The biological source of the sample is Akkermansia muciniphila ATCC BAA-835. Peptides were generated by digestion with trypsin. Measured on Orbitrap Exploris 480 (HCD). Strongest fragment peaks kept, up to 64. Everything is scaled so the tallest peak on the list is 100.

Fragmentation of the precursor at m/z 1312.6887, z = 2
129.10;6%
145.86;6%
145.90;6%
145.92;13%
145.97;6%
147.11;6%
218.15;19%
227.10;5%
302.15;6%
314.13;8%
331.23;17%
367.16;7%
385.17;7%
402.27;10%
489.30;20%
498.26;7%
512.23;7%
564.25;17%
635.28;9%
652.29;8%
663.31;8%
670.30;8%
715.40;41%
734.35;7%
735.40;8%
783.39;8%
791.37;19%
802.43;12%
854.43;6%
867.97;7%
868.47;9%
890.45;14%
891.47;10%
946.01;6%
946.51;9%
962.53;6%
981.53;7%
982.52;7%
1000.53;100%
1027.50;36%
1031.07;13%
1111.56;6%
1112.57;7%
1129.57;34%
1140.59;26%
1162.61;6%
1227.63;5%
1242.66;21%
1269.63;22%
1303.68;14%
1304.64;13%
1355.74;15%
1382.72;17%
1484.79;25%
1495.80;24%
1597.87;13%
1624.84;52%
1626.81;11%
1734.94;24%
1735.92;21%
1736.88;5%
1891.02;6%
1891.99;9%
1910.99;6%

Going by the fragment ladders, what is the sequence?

The neutral mass calculated from the precursor m/z 1312.6887 and charge 2+ is 2623.363 Da.

The y-ion series, read from the C-terminus, with a start of 19.018 (water plus a proton):
y1 147.11: +128.09 = K
y2 218.15: +71.04 = A
y3 331.23: +113.08 = L/I
y4 402.27: +71.04 = A
y5 489.30: +87.03 = S
y7 715.40: +226.10 = a mass that would fit E + P
y8 802.43: +87.03 = S
y10 1000.53: +198.10 = a mass that would fit P + T
y11 1129.57: +129.04 = E
y12 1242.66: +113.09 = L/I
y13 1355.74: +113.08 = L/I
y14 1484.79: +129.05 = E
y15 1597.87: +113.08 = L/I
y16 1734.94: +137.07 = H
y18 1891.02: +156.08 = a mass that would fit G + V
Remaining mass between the last y ion and MH+: 733.35 = residues not identified by this step

b ladder as read from the N-terminus, with a proton (1.007) as the base:
b? 302.15: +301.14 = residues not identified by this step
b? 564.25: +262.10 = a mass that would fit D + F, or M + M
b? 663.31: +99.06 = V
b? 734.35: +71.04 = A
b? 791.37: +57.02 = G
b? 890.45: +99.08 = V
b? 1027.50: +137.05 = H
b? 1140.59: +113.09 = L/I
b? 1269.63: +129.04 = E
b? 1382.72: +113.09 = L/I
b? 1495.80: +113.08 = L/I
b? 1624.84: +129.04 = E

So far the sequence reads <gap 301.14><gap 262.10>VAGVHLELLE<gap 198.10>S<gap 226.10>SALAK, with masses in place of the unread parts. Each L may be isoleucine.

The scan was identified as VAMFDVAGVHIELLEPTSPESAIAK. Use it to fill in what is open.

VAM accounts for the 301.14 gap (calc. 301.146).
FD accounts for the 262.10 gap (calc. 262.095).
PT accounts for the 198.10 gap (calc. 198.100).
PE accounts for the 226.10 gap (calc. 226.095).
Total: 2623.357 Da calculated, 2623.363 Da from the precursor.

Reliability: confident
What each peak is: y1-H2O = 129.10, y1 = 147.11, y2 = 218.15, EP internal = 227.10, b3 = 302.15, SPE internal = 314.13, y3 = 331.23, y4 = 402.27, y5 = 489.30, PESAI internal = 498.26, PTSPE internal = 512.23, b5 = 564.25, b6 = 663.31, y7 = 715.40, b7 = 734.35, b8 = 791.37, y8 = 802.43, y16 2+ = 867.97, y16 2+ iso1 = 868.47, b9 = 890.45, y18 2+ = 946.01, y18 2+ iso1 = 946.51, y19 2+ = 981.53, y10-H2O = 982.52, y10 = 1000.53, b10 = 1027.50, y20 2+ = 1031.07, y11-H2O = 1111.56, y11-H2O iso1 = 1112.57, y11 = 1129.57, b11 = 1140.59, y23 2+ = 1227.63, y12 = 1242.66, b12 = 1269.63, parent-H2O 2+ = 1303.68, y13 = 1355.74, b13 = 1382.72, y14 = 1484.79, b14 = 1495.80, y15 = 1597.87, b15 = 1624.84, y16 = 1734.94, y18 = 1891.02